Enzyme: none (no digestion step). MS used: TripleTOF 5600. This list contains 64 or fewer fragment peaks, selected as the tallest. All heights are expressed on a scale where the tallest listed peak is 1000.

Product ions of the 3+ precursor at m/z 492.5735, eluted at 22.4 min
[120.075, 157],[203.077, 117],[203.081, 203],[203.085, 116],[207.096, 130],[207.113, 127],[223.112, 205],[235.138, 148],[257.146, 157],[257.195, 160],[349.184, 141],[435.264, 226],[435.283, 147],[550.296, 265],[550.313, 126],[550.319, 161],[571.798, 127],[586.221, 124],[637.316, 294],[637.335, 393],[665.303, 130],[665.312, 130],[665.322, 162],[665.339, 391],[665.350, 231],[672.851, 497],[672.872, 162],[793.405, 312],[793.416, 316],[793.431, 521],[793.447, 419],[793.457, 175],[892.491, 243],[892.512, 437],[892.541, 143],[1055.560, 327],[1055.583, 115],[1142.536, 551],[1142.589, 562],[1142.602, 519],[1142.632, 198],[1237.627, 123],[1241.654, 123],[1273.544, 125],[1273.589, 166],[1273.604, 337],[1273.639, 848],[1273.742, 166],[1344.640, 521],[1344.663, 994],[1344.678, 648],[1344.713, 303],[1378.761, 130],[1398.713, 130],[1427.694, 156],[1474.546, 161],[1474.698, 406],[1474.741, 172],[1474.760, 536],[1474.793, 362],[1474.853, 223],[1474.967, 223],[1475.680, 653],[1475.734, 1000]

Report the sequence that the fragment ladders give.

With a charge of 3+, the precursor at m/z 492.5735 amounts to 1474.699 Da as a neutral molecule.

y ladder (C-terminus first), start = water + proton (19.018):
y 435.264: +416.246 = unidentified residues
y 550.296: +115.032 = D
y 665.322: +115.026 = D
y 793.416: +128.094 = K
y 892.491: +99.075 = V
y 1055.560: +163.069 = Y
y 1142.589: +87.029 = S
y 1273.639: +131.050 = M
y 1344.663: +71.024 = A
From: last y ion; to: whole peptide (MH+); difference: 131.04 = M

Partial sequence: MAMSYVKDD[416.246].

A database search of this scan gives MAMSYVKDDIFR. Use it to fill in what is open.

416.246: IFR, 416.254 by calculation
Calculated mass 1474.695 Da; observed 1474.699 Da.

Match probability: 99%
What each peak is: y3 at 435.264, y4 at 550.296, y5 at 665.322, y6 at 793.416, y7 at 892.491, y8 at 1055.560, y9 at 1142.589, y9++ at 571.798, y10 at 1273.639, y10++ at 637.316, y11 at 1344.663, y11++ at 672.851, b2 at 203.085